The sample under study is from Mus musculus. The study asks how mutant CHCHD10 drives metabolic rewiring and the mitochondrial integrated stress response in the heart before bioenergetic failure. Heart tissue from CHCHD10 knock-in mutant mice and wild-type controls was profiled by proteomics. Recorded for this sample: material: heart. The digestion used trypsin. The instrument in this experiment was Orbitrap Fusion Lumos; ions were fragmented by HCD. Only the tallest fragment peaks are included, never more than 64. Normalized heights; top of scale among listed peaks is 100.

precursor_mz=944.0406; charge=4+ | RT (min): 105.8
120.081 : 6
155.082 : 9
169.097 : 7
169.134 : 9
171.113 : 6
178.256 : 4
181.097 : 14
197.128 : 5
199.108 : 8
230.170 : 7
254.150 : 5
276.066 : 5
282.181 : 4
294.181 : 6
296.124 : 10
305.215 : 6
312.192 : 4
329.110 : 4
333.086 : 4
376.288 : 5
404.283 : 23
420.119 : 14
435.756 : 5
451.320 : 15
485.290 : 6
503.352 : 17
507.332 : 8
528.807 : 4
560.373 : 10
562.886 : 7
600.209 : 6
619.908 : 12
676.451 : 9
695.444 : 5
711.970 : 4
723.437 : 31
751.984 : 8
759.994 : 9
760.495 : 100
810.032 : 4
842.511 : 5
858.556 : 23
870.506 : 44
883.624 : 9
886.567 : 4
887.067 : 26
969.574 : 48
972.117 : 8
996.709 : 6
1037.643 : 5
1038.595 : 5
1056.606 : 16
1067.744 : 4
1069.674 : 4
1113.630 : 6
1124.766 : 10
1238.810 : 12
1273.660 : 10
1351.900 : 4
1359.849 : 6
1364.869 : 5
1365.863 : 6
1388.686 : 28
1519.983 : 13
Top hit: [TMTpro]-VVGYFVSGC[Carbamidomethyl]DPTIMGIGPVPAINGALK[TMTpro]K[TMTpro] - high
Formula: C154[13C]21H285N35[15N]6O45S2; Bond coverage: 24 of 27; Protein: 3-ketoacyl-CoA thiolase, mitochondrial (Acaa2, Q8BWT1); Species: Mus musculus
Peak labels: {"y9^2": 760.495, "b6": 969.574, "b5": 870.506, "b4": 723.437, "b10": 1388.686, "y12^2": 887.067, "y11^2": 858.556, "b1": 404.283, "b2": 503.352, "b7": 1056.606, "y1": 451.320, "PT-H2O internal": 181.097, "SGC[Carbamidomethyl]D internal": 420.119, "y9": 1519.983, "y6": 1238.810, "y6^2": 619.908, "b3": 560.373, "y5": 1124.766, "b9": 1273.660, "PV-CO internal": 169.134, "y7^2": 676.451, "y2": 883.624, "GP internal": 155.082, "y9^3": 507.332, "y9-NH3^2": 751.984, "PT internal": 199.108, "y14^2": 972.117, "PA internal": 169.097, "y5^2": 562.886, "y3": 996.709, "b8": 1113.630, "PVP internal": 294.181, "whole tag": 305.215, "GI internal": 171.113, "imm. F": 120.081, "a4": 695.444, "a1": 376.288, "a5": 842.511, "C[Carbamidomethyl]D internal": 276.066, "PV internal": 197.128, "y15^2": 1037.643, "b7-H2O": 1038.595, "GPV internal": 254.150, "GC[Carbamidomethyl]D internal": 333.086, "PAI internal": 282.181, "y8^2": 711.970, "PTI internal": 312.192, "y10^2": 810.032, "y7": 1351.900, "y4": 1067.744}